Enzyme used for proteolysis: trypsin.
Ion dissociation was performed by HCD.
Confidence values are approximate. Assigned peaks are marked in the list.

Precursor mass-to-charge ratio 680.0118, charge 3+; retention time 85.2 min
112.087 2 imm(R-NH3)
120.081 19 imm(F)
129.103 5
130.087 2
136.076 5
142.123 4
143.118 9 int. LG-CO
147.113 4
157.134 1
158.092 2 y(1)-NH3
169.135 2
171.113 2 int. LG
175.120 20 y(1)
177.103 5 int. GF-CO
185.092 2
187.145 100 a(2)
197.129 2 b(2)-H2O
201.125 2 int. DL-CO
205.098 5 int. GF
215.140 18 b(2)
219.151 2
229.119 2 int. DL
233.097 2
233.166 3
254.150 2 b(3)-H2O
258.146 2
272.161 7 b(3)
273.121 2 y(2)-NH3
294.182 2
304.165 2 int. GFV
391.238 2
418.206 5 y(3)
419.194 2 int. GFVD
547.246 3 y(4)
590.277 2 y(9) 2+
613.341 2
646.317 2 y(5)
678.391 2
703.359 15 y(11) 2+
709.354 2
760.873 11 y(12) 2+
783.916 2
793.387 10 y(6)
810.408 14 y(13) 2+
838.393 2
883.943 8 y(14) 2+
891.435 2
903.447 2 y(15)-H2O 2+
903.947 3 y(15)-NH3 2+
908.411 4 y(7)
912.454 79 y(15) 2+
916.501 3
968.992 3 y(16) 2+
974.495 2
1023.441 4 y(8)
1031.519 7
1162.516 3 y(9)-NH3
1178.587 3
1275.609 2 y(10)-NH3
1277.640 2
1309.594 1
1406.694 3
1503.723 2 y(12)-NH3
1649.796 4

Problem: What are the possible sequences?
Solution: TLGFVDLLRDDFVEQDR (99%)

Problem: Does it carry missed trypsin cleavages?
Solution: No cut occurred after R9, so the count is 1.

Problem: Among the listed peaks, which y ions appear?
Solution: y1, y3, y4, y5, y6, y7, y8, y9, y11, y12, y13, y14, y15 and y16.

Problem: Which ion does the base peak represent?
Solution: Ion a(2) is the peak at m/z 187.145: the first 2 residues (TL), charge 1+, minus CO.

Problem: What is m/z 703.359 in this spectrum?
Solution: m/z 703.359 = y(11) 2+; the last 11 residues (LLRDDFVEQDR), charge 2+.